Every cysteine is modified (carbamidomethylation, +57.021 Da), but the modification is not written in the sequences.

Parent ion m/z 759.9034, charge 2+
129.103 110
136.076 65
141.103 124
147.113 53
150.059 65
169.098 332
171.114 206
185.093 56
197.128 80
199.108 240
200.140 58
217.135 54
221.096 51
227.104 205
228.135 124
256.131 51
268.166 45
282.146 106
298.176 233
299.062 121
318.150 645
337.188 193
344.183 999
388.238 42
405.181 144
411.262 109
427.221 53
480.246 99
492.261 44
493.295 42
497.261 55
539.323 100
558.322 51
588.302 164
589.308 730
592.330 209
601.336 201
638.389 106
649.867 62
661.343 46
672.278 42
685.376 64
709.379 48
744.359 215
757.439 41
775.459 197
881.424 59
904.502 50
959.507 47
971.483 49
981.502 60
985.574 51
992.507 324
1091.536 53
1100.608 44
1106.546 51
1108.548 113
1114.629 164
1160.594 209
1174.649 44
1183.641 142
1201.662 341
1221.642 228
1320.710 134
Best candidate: TPVLQVHPLESPAM [0.99]
PTMs: none | Elemental formula: C68H111N17O20S | Matched intensity: 56% | Bond coverage: 12 of 13 | Protein's organism: Homo sapiens | Neutral mass: 1517.792 Da | Residues the ladder does not order: P8-L9
Peak annotations:
129.103 110 ?
136.076 65 ?
141.103 124 internal PA-28
147.113 53 ?
150.059 65 y1
169.098 332 internal PA
171.114 206 a2
185.093 56 internal SP
197.128 80 internal PV
199.108 240 b2
200.140 58 internal QV-28
217.135 54 ?
221.096 51 y2
227.104 205 ?
228.135 124 internal QV
256.131 51 internal SPA
268.166 45 ?
282.146 106 ?
298.176 233 b3
299.062 121 ?
318.150 645 y3
337.188 193 ?
344.183 999 ?
388.238 42 ?
405.181 144 y4
411.262 109 b4
427.221 53 internal PLES
480.246 99 ?
492.261 44 ?
493.295 42 b9^2
497.261 55 ?
539.323 100 b5
558.322 51 ?
588.302 164 ?
589.308 730 ?
592.330 209 b11-18^2
601.336 201 b11^2
638.389 106 b6
649.867 62 b12^2
661.343 46 ?
672.278 42 ?
685.376 64 b13^2
709.379 48 y13^2
744.359 215 y7
757.439 41 b7-18
775.459 197 b7
881.424 59 y8
904.502 50 ?
959.507 47 ?
971.483 49 ?
981.502 60 ?
985.574 51 b9
992.507 324 ?
1091.536 53 y10-17
1100.608 44 ?
1106.546 51 ?
1108.548 113 y10
1114.629 164 b10
1160.594 209 ?
1174.649 44 ?
1183.641 142 b11-18
1201.662 341 b11
1221.642 228 y11
1320.710 134 y12

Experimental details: The sample originates from Homo sapiens. Fragmentation type: HCD.